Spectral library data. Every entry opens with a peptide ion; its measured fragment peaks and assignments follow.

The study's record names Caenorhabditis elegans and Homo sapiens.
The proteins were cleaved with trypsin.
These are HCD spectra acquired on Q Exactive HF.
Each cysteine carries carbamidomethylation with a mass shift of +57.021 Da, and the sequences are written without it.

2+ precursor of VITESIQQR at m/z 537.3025
(84.045 : 5) <immonium E-H2O>
(84.081 : 8)
(84.486 : 2)
(86.097 : 69) <immonium L/I>
(87.056 : 6)
(88.040 : 6)
(95.712 : 2)
(99.236 : 2)
(101.071 : 3) <immonium Q>
(102.056 : 3) <immonium E>
(110.072 : 8)
(124.510 : 2)
(129.103 : 11)
(130.087 : 6)
(132.077 : 4)
(136.076 : 4)
(138.068 : 2)
(143.118 : 2)
(147.113 : 13)
(157.062 : 2)
(168.065 : 3)
(175.120 : 10) <y1>
(185.146 : 5)
(185.165 : 100) <a2>
(196.596 : 2)
(203.103 : 9) <int. TE-CO>
(209.093 : 4)
(210.043 : 4)
(210.064 : 4)
(213.160 : 28) <b2>
(215.140 : 4) <int. IT>
(226.082 : 4)
(231.098 : 10) <int. TE>
(250.164 : 3)
(260.196 : 6)
(261.200 : 6)
(277.155 : 5)
(278.123 : 2)
(286.151 : 4) <y2-NH3>
(300.118 : 3) <int. TES-H2O>
(303.176 : 4) <y2>
(314.209 : 3) <b3>
(318.129 : 5) <int. TES>
(323.592 : 2)
(336.010 : 3)
(380.153 : 3)
(391.205 : 2)
(413.219 : 2)
(414.211 : 5) <y3-NH3>
(431.235 : 9) <y3>
(478.762 : 3) <y8-H2O++>
(528.297 : 3) <parent-H2O++>
(544.323 : 9) <y4>
(547.252 : 2)
(614.318 : 2) <y5-NH3>
(631.353 : 35) <y5>
(668.287 : 3)
(760.397 : 19) <y6>
(817.413 : 4)
(861.444 : 86) <y7>
(871.428 : 5)
(939.497 : 2)
(974.518 : 6) <y8>
(1074.934 : 2)
Probability correct: 99%

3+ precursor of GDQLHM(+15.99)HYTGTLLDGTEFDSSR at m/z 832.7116
(175.120 : 24) <y1>
(197.129 : 29)
(226.155 : 14)
(239.151 : 12)
(254.150 : 30)
(256.177 : 12)
(268.166 : 17)
(272.171 : 22)
(296.197 : 26)
(301.113 : 15) <b3>
(315.177 : 21)
(325.223 : 16)
(339.239 : 35)
(349.184 : 39) <y3>
(353.218 : 24)
(367.234 : 29)
(421.281 : 12)
(435.235 : 11)
(438.306 : 31)
(447.195 : 10)
(464.211 : 11) <y4>
(466.303 : 37)
(485.713 : 18)
(489.740 : 11)
(499.711 : 15) <b8++>
(515.259 : 18)
(550.238 : 16) <b9++>
(551.255 : 11) <b5>
(578.747 : 21) <b10++>
(588.265 : 24)
(607.311 : 14)
(611.272 : 33) <y5>
(620.265 : 76) <b11-H2O++>
(629.269 : 30) <b11++>
(630.283 : 9)
(631.313 : 11)
(663.309 : 9)
(676.803 : 13) <b12-H2O++>
(685.810 : 13) <b12++>
(694.354 : 10)
(740.324 : 19) <y6>
(815.367 : 71)
(829.388 : 10)
(835.355 : 10) <b7>
(841.367 : 13) <y7>
(893.384 : 31)
(898.390 : 76) <y8>
(978.430 : 100)
(995.405 : 12) <y9-H2O>
(1005.408 : 10)
(1006.473 : 15)
(1013.416 : 93) <y9>
(1047.443 : 9)
(1047.951 : 15)
(1089.513 : 14) <y19-H2O++>
(1090.500 : 12)
(1091.513 : 85)
(1105.531 : 10)
(1126.501 : 45) <y10>
(1190.579 : 40)
(1239.567 : 14) <y11>
(1252.563 : 11)
(1339.606 : 15)
(1397.648 : 10) <y13>
Probability correct: 99%

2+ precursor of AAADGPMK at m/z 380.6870
(70.066 : 10) <immonium P>
(72.081 : 5)
(74.061 : 2)
(84.045 : 4)
(84.081 : 12) <immonium K-NH3>
(86.097 : 13)
(87.056 : 2)
(88.040 : 4) <immonium D>
(101.071 : 3)
(102.055 : 3)
(104.054 : 2) <immonium M>
(110.071 : 6)
(115.087 : 100) <a2>
(120.081 : 3)
(127.050 : 2)
(127.087 : 5) <int. GP-CO>
(129.102 : 20) <y1-H2O>
(130.087 : 10) <y1-NH3>
(136.076 : 3)
(141.066 : 3)
(143.068 : 2)
(143.082 : 67) <b2>
(143.095 : 2)
(145.097 : 2)
(147.113 : 22) <y1>
(155.081 : 10) <int. GP>
(157.134 : 7)
(158.093 : 3)
(159.077 : 3) <int. AD-CO>
(169.097 : 4)
(172.071 : 2)
(173.092 : 2)
(173.128 : 5)
(175.119 : 7)
(187.072 : 2) <int. AD>
(187.107 : 3)
(201.106 : 3) <int. PM-CO>
(201.124 : 2)
(210.047 : 2)
(214.119 : 2) <b3>
(229.100 : 3) <int. PM>
(244.093 : 3) <int. ADG>
(248.159 : 2)
(260.145 : 2) <y2-H2O>
(270.109 : 6) <int. DGP>
(276.163 : 3)
(278.153 : 5) <y2>
(280.146 : 2)
(286.121 : 3) <int. GPM>
(298.104 : 2)
(325.150 : 3)
(341.146 : 4) <int. ADGP>
(359.240 : 4)
(375.207 : 12) <y3>
(378.179 : 5)
(396.187 : 7)
(414.222 : 2)
(432.228 : 43) <y4>
(529.251 : 2)
(539.260 : 2)
(547.257 : 18) <y5>
(600.280 : 5) <y6-H2O>
(618.292 : 31) <y6>
(689.329 : 13) <y7>
Probability correct: 99%

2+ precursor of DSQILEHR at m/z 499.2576
(70.066 : 22)
(72.081 : 17)
(74.061 : 15)
(84.045 : 33) <immonium E-H2O>
(84.081 : 30)
(86.097 : 62) <immonium L/I>
(88.040 : 14) <a1>
(101.071 : 100) <immonium Q>
(102.056 : 17) <immonium E>
(110.072 : 100) <immonium H>
(112.087 : 9) <immonium R-NH3>
(120.081 : 41)
(129.066 : 20)
(129.103 : 51)
(130.086 : 32)
(136.076 : 38)
(147.113 : 54)
(155.081 : 9)
(157.134 : 13)
(158.093 : 12) <y1-NH3>
(159.077 : 14)
(173.129 : 21)
(175.072 : 30) <a2>
(175.119 : 79) <y1>
(185.056 : 19) <b2-H2O>
(187.145 : 17)
(197.129 : 17)
(202.083 : 14)
(202.107 : 47)
(203.067 : 18) <b2>
(209.140 : 29)
(216.100 : 16)
(223.155 : 10)
(226.083 : 16)
(226.119 : 10)
(233.132 : 17)
(235.107 : 15)
(237.135 : 11)
(251.149 : 16)
(256.092 : 10)
(265.119 : 28)
(271.141 : 10)
(272.171 : 15)
(293.112 : 9)
(312.179 : 59) <y2>
(313.115 : 24) <b3-H2O>
(326.159 : 17)
(327.129 : 9)
(331.124 : 23) <b3>
(360.668 : 15)
(369.675 : 15)
(389.221 : 12) <y6-H2O++>
(389.715 : 15) <y6-NH3++>
(434.236 : 27)
(441.221 : 27) <y3>
(490.257 : 12) <parent-H2O++>
(505.274 : 37)
(554.305 : 62) <y4>
(613.305 : 9)
(652.337 : 18)
(667.388 : 40) <y5>
(736.302 : 9)
(760.402 : 16)
(778.423 : 9) <y6-NH3>
Probability correct: 99%